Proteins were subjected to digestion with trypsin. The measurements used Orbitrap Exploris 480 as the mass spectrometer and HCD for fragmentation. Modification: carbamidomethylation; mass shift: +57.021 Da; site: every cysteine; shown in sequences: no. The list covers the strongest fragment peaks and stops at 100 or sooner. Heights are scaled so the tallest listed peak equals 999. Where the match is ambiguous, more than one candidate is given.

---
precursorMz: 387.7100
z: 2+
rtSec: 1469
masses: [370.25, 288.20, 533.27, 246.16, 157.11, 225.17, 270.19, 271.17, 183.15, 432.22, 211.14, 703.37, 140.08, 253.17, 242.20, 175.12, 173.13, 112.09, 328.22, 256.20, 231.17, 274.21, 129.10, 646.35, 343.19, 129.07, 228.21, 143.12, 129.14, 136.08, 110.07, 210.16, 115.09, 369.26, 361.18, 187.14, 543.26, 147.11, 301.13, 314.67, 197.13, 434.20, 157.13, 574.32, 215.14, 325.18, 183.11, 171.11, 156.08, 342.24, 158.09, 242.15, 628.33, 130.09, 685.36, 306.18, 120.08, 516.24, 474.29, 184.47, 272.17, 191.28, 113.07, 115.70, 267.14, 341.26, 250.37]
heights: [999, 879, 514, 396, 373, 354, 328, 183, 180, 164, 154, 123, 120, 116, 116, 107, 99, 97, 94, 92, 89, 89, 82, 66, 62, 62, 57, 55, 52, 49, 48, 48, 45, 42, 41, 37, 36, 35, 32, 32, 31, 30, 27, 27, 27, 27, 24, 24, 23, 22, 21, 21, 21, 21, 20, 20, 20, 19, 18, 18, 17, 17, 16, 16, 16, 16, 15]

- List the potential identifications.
  AGLTADAR [99%]

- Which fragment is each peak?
  175.12	y1
246.16	y2
361.18	y3
432.22	y4
533.27	y5
267.14	y5^2+
646.35	y6
703.37	y7
129.07	b2
242.15	b3
157.11	y1-18
158.09	y1-17
516.24	y5-17
314.67	y6-18^2+
685.36	y7-18
343.19	y7-18^2+
325.18	b4-18
112.09	imm R-17

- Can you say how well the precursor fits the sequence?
  That is an error of +2.9 ppm, since the calculated m/z is 387.7089.